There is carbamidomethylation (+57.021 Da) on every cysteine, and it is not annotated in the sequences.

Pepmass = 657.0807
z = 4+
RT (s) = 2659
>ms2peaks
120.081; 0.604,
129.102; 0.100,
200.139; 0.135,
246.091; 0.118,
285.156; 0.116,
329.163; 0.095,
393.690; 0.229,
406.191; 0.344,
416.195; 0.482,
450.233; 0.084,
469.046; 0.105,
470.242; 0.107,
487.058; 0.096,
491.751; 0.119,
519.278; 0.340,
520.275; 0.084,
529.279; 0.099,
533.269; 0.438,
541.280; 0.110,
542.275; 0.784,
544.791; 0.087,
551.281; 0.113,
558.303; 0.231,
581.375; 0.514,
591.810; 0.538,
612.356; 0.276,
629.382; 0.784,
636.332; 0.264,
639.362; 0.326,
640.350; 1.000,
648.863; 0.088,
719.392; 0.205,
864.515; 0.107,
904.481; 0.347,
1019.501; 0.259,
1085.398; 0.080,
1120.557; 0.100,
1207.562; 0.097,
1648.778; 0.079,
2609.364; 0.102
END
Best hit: M[Oxidation]HPHPVALTTVAFSTDGQTVLSGDK
Estimated probability: 90%
Other candidates: none in contention
Mods: oxidation on M1; Monoisotopic mass: 2624.2905 Da; Mass error: +1.2 ppm; Protein: WD repeat-containing protein 90 (WDR90, Q96KV7); Taxon: Homo sapiens; Residues whose order the peaks leave open: M1-A7, V11-A12, G17-Q18, T19-V20, S22-K25
Labelled peaks:
b10-H2O²⁺	542.275
Imm-F	120.081
b11-H2O²⁺	591.810
y9	904.481
y4	406.191
y5	519.278
b12²⁺	636.332
y10	1019.501
b7²⁺	393.690
y7	719.392
b9-H2O²⁺	491.751
b10²⁺	551.281
y11	1120.557
y1-H2O	129.102
y12	1207.562
b8²⁺	450.233

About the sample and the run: The analysed material came from Homo sapiens. The protease used was trypsin. Fragmentation technique: HCD.